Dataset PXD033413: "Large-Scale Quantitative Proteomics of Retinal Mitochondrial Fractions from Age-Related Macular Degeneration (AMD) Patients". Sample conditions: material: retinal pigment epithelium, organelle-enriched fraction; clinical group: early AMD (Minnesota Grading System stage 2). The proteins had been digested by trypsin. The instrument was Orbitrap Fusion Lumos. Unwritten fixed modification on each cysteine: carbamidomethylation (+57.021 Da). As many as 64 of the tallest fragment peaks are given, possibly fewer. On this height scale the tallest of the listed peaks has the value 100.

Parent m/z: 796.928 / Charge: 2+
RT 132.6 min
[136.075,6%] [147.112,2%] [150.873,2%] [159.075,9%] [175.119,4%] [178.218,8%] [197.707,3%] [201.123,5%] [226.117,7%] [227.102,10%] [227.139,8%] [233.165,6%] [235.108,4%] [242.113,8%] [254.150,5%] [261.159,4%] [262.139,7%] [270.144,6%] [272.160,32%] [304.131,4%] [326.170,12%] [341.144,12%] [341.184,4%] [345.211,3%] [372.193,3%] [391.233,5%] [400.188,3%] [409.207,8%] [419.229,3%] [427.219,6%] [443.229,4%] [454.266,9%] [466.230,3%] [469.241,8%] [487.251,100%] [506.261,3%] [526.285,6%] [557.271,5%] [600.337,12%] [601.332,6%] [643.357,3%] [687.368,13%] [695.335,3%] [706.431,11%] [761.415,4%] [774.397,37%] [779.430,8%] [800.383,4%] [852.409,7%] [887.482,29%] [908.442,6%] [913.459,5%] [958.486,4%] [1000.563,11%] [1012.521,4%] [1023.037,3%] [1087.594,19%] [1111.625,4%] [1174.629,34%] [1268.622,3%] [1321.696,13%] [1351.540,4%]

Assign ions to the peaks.
147.112 y1 | 262.139 y2 | 487.251 y4 | 600.337 y5 | 687.368 y6 | 774.397 y7 | 887.482 y8 | 1000.563 y9 | 1087.594 y10 | 1174.629 y11 | 1321.696 y12 | 159.075 b2 | 272.160 b3 | 419.229 b4 | 506.261 b5 | 469.241 y4-H2O | 254.150 b3-H2O | 391.233 a4 | 201.123 int. SL | 226.117 int. PQ | 233.165 int. LF-CO | 235.108 int. FS | 261.159 int. LF | 341.144 int. PQD

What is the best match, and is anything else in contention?
1) SALFSSLLSSLPQDK (very high, 99%)

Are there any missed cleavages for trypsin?
Missed cleavages: none.

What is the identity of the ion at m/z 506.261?
Peak m/z 506.261 -> b5: the first 5 residues (SALFS), charge 1+.

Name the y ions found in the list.
y1, y2, y4, y5, y6, y7, y8, y9, y10, y11 and y12.

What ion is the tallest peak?
Ion: y4. m/z: 487.251. Corresponds to the last 4 residues (PQDK), charge 1+.